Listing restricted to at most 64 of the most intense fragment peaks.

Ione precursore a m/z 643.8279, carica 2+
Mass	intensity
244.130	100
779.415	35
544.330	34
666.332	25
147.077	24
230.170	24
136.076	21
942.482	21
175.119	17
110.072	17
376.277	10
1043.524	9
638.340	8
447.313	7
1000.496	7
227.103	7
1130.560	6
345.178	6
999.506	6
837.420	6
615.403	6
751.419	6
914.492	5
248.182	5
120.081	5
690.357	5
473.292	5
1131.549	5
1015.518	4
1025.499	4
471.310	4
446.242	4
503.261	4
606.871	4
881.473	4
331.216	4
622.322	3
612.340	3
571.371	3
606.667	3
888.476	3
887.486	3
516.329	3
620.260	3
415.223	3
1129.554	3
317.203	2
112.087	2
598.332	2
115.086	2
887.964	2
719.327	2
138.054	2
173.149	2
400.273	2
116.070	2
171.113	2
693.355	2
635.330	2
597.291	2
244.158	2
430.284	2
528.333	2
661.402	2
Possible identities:
1) (+229.16)-SEGYLYTPQ (confidence 99%)
Modifications: a TMT 6/10/11-plex tag on the N-terminus; Monoisotopic mass: 1285.6393 Da; Matched intensity: 55%; Termini: one end was not made by the enzyme
Fragment assignments: 147.077 is y1, 244.130 is y2, 345.178 is y3, 317.203 is b1, 446.242 is b2, 503.261 is b3, 666.332 is b4, 779.415 is b5, 942.482 is b6, 1043.524 is b7, 227.103 is y2-NH3, 638.340 is a4, 751.419 is a5, 136.076 is Imm-Y, 230.170 is tag ion

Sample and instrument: The sample was obtained from Rattus norvegicus. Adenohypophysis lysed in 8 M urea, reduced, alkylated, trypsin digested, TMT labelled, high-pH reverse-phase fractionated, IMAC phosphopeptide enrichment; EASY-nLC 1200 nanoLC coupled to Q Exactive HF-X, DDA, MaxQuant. Conditions of this sample: material: adenohypophysis; multiplexed conditions: negative control and GnRH (gonadorelin) treated. Digestion of the proteins employed trypsin. Ion dissociation was performed by HCD.